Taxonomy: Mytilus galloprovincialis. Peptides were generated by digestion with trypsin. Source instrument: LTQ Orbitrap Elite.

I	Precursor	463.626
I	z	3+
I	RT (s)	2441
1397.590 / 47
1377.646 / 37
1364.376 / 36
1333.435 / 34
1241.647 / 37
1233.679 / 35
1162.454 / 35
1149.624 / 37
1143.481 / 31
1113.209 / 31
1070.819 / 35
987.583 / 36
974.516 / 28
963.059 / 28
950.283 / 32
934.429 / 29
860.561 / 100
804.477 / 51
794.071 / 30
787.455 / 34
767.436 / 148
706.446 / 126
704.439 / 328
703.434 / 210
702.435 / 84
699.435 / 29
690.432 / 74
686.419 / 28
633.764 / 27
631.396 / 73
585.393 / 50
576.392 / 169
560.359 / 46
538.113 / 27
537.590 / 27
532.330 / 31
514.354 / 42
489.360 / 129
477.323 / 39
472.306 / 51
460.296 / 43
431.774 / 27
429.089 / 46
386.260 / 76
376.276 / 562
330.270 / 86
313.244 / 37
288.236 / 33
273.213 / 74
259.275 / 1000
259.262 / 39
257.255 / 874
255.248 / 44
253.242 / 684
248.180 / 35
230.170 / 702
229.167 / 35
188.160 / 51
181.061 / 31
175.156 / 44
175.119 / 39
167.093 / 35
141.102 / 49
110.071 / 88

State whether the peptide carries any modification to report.
Yes, record a TMT 6/10/11-plex tag on K4 and a TMT 6/10/11-plex tag on K9.

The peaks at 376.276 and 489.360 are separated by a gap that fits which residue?
The gap comes to 113.084. The residue that fits is leucine or isoleucine (L/I), residue mass 113.084.

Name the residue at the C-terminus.
That is lysine (K).

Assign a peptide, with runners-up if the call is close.
AGVK[+229.1629]NNSLK[+229.1629] (99%)

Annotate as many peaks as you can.
y1	376.28
y2	489.36
y3	576.39
y4	690.43
y5	804.48
b4	585.39
b5	699.44
y5-NH3	787.46
whole tag	230.17

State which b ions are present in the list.
b4 and b5.

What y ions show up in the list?
y1, y2, y3, y4 and y5.

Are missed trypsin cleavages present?
Total missed: 1 (after K4).

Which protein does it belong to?
Histone H1/5 (MGAL_10B020906, A0A8B6HL96), residues 82 to 90; it is shared, with other genes numbering 1.